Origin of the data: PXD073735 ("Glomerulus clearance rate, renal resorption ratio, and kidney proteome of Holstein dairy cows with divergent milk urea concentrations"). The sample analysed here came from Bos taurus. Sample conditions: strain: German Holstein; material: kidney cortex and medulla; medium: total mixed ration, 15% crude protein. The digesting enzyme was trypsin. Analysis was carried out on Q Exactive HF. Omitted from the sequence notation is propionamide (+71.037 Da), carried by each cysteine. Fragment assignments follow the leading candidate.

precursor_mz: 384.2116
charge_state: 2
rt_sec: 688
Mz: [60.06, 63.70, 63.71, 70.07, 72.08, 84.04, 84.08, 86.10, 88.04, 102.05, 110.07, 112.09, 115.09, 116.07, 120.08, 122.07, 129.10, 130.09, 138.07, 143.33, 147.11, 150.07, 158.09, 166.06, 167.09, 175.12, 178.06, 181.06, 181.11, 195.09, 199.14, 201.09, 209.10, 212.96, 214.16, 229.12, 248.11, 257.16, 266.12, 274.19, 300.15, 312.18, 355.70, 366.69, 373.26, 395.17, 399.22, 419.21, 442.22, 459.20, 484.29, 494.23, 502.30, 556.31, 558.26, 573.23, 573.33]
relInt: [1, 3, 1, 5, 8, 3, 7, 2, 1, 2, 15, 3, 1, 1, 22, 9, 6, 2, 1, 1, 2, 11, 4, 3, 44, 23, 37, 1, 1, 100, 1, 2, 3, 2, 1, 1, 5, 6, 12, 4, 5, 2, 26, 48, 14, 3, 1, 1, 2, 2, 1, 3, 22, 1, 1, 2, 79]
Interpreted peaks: {"immonium V": 72.08, "immonium E-18": 84.04, "immonium E": 102.05, "immonium H": 110.07, "immonium R-17": 112.09, "y1-17": 158.09, "a2": 167.09, "y1": 175.12, "internal HA-28": 181.11, "b2": 195.09, "internal VV": 199.14, "internal AE": 201.09, "internal HA": 209.10, "internal EV": 229.12, "b3-18": 248.11, "y2-17": 257.16, "b3": 266.12, "y2": 274.19, "internal AEV": 300.15, "y6^2+": 355.70, "y3": 373.26, "b4": 395.17, "internal AEVV": 399.22, "y4-18": 484.29, "b5": 494.23, "y4": 502.30, "y5-17": 556.31, "y5": 573.33}
Plausible peptides:
* GHAEVVR (prob. 99%)
Modified residues: none | Precursor error: +0.1 ppm | Explained intensity: 69% | Cleavages seen: 6 of 6 | Source protein: Mitochondrial peptide methionine sulfoxide reductase (MSRA, P54149) | Neutral mass: 766.409 Da | Order taken from the database: none